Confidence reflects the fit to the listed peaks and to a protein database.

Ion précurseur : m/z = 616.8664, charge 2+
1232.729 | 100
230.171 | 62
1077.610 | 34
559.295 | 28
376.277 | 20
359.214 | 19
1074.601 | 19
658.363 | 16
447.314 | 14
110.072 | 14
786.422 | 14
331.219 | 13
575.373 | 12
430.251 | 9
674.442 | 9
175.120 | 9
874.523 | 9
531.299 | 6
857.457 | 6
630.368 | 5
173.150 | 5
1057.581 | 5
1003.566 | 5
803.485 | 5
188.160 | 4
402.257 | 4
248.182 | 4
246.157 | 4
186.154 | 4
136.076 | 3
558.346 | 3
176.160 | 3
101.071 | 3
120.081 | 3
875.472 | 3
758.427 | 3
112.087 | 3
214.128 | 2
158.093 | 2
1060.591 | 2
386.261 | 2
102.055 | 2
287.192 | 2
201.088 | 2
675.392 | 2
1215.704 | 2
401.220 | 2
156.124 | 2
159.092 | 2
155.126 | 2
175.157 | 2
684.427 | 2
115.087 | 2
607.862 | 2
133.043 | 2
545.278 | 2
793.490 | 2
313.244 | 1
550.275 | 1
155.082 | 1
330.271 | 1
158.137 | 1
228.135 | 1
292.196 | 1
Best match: (tmt)-EAEVQAK(tmt)
Confidence: 99%
Modifications: a TMT 6/10/11-plex tag on the N-terminus and a TMT 6/10/11-plex tag on K7 | Elemental formula: C48[13C]8H95N11[15N]2O17 | Calculated mass: 1231.7178 Da | Bonds covered: 6 of 6 | Species: Homo sapiens | Measured neutral mass: 1231.718 Da | Order not fixed by the main ion series: none
Identified fragments: Imm-Q 101.071; Imm-E 102.055; tag ion 230.171; a(1) 331.219; b(1) 359.214; y(1) 376.277; a(2) 402.257; b(2) 430.251; y(2) 447.314; a(3) 531.299; y(3)-NH3 558.346; b(3) 559.295; y(3) 575.373; precursor-H2O++ 607.862; a(4) 630.368; b(4) 658.363; y(4) 674.442; a(5) 758.427; b(5) 786.422; y(5) 803.485; b(6) 857.457; y(6) 874.523; precursor 1232.729

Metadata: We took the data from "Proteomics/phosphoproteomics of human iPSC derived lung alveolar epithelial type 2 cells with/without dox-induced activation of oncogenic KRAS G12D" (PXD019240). This one is from Homo sapiens. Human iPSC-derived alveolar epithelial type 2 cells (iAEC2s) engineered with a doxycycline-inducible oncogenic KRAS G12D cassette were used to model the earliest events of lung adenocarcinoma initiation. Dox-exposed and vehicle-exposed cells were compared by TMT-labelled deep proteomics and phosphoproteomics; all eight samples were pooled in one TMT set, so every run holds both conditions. Experimental condition: strain: iPSC line with NKX2-1 GFP and SFTPC tdTomato reporters; material: iPSC-derived alveolar epithelial type 2 cells; genotype: doxycycline-inducible KRAS G12D in AAVS1; extract: whole proteome; tmt mix: doxycycline vs vehicle. Peptides were produced with trypsin as the protease. Spectra were acquired on Q Exactive HF-X. These are deconvoluted peaks, so an ion of higher charge, the precursor included, can appear at its 1+ m/z.